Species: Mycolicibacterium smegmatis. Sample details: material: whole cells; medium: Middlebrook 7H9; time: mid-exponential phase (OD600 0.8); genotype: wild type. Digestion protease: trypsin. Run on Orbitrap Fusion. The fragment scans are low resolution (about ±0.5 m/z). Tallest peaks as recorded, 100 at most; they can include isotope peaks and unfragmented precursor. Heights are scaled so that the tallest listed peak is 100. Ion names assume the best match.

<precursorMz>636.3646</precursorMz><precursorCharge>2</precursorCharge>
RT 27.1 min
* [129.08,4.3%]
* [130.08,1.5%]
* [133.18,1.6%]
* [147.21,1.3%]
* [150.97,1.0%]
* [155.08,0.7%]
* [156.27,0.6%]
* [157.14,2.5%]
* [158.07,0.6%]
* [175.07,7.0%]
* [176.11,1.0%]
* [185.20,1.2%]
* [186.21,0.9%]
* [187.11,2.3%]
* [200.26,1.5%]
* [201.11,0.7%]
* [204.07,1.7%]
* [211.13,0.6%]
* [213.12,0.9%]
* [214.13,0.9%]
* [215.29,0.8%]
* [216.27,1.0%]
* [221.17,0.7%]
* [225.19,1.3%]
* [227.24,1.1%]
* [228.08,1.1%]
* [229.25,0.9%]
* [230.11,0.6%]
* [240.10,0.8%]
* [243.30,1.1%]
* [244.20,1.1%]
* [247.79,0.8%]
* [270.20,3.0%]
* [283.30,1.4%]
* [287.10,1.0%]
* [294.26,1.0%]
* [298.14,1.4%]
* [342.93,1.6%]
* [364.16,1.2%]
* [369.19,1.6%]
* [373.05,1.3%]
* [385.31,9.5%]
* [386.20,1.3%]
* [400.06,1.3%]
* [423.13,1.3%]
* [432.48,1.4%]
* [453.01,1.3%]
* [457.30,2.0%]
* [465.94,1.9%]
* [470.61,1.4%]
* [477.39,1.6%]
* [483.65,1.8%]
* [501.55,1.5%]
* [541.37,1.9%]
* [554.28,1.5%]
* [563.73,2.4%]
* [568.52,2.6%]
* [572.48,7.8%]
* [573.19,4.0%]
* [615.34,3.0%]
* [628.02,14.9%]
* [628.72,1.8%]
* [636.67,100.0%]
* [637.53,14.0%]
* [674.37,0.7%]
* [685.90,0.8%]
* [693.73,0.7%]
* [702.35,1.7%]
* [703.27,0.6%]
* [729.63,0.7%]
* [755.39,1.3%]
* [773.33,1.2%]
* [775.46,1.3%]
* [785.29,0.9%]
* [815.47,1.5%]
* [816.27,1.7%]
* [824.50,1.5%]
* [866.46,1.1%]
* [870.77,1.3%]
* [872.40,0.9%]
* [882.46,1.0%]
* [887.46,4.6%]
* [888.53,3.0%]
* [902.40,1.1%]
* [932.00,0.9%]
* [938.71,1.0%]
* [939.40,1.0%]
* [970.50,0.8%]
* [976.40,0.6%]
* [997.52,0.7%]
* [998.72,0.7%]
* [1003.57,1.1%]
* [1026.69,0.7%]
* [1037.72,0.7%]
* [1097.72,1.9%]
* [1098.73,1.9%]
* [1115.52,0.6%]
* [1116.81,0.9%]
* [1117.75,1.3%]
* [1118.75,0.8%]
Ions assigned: y1 +R 175.07, y4 +PGK 457.30, y8 887.46, y10 +LD 1115.52, b2 +RL 270.20, b3 +D 385.31, b6 +GPY 702.35, b7 +L 815.47, b10 +PGK 1097.72, y1-H2O 157.14, a1 129.08, a6 674.37, b3 isotope 386.20, b6 isotope 703.27, y8 isotope 888.53
Interpretation: RLDGPYLPGKR
Reliability: 0.99
Could also be: n/a
PTMs: none | Calculated mass: 1270.7146 Da | Mass error: +0.0 ppm | Intensity explained: 16% | Bonds covered: 6 of 10 | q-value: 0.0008 | Protein match: DNA ligase C1 (ligC, A0R5T2) | Species: Mycolicibacterium smegmatis